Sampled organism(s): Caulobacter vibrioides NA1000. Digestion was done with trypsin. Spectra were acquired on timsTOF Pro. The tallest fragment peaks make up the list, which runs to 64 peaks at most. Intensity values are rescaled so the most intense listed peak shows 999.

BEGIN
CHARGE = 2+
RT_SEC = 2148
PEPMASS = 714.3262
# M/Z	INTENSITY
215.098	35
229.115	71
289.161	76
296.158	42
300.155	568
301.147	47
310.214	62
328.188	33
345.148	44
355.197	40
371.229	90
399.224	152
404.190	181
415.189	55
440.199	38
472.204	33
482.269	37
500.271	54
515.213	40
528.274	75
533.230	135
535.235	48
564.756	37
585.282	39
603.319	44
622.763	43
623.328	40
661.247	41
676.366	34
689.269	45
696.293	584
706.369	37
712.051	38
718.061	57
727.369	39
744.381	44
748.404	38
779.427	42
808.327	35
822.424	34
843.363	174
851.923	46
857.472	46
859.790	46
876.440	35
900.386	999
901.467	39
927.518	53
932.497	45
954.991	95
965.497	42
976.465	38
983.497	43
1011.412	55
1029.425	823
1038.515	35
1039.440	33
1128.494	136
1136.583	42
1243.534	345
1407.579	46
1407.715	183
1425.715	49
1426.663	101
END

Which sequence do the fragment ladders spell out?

Precursor record: m/z 714.3262 | charge 2+ | neutral mass 1426.638 Da.

y fragments, read from the C-terminus, starting with one water and one proton (19.018):
y? 289.161: +270.143 = tentatively N + R, order unknown
y? 404.190: +115.029 = D
y? 533.230: +129.040 = E
y? 696.293: +163.063 = Y
y? 843.363: +147.070 = F
y? 900.386: +57.023 = G
y? 1029.425: +129.039 = E
y? 1128.494: +99.069 = V
y? 1243.534: +115.040 = D
Spacing between the final y ion and MH+: 184.11 = tentatively A + L/I, order unknown

b ladder (N-terminus first), start = proton (1.007):
b? 300.155: +299.148 = tentatively L/I + W, order unknown
b? 399.224: +99.069 = V
b? 528.274: +129.050 = E
b? 585.282: +57.008 = G

Together the steps give [184.11 Da]DVEGFYED[270.143 Da], with each open stretch written as its mass.

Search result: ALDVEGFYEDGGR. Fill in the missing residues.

184.11: AL, 184.121 by calculation
270.143: GGR, 270.144 by calculation
The peptide's calculated mass is 1426.636 Da.

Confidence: near certain
Fragment ions:
ion	m/z
y3	289.161
b3	300.155
internal LDV	328.188
a4	371.229
b4	399.224
y4	404.190
a5	500.271
y9(2+)	515.213
b5	528.274
y5	533.230
y10(2+)	564.756
b6	585.282
y6	696.293
y7	843.363
y8	900.386
y9-18	1011.412
y9	1029.425
y10	1128.494
y11	1243.534